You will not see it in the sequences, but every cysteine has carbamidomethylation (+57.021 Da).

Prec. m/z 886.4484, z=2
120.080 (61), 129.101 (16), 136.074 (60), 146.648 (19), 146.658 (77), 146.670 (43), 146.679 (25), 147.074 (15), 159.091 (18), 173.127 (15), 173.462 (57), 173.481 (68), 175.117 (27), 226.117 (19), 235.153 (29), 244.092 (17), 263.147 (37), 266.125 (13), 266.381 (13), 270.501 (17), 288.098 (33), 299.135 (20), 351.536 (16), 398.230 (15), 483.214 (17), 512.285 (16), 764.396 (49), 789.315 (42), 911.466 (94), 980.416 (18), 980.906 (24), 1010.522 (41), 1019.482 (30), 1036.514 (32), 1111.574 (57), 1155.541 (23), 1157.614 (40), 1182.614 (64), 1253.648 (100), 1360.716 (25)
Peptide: SSSSGIAATVFGGTGFLGR (confidence 90%)
Elemental formula: C77H122N22O26
Precursor mass error: -4.4 ppm
Explained intensity: 37%
Bond coverage: 7 of 18
From protein: NADH dehydrogenase [ubiquinone] 1 alpha subcomplex subunit 9, mitochondrial (ROHU_022475, A0A498MTT4)
Precursor neutral mass: 1770.882 Da
Peak assignments:
- 175.117: y1 +R
- 764.396: y8
- 911.466: y9 +F
- 1010.522: y10 +V
- 1111.574: y11 +T
- 1182.614: y12 +A
- 1253.648: y13 +A
- 244.092: b3-H2O
- 147.074: a2
- 120.080: Imm-F

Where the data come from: Sample source (organism): Labeo rohita. Conditions of this sample: material: intestine tissue; treatment: vehicle (PBS injection); time: 48 hours post infection. The peptides come from proteins digested with trypsin. The measurements used Orbitrap Fusion as the mass spectrometer and HCD for fragmentation.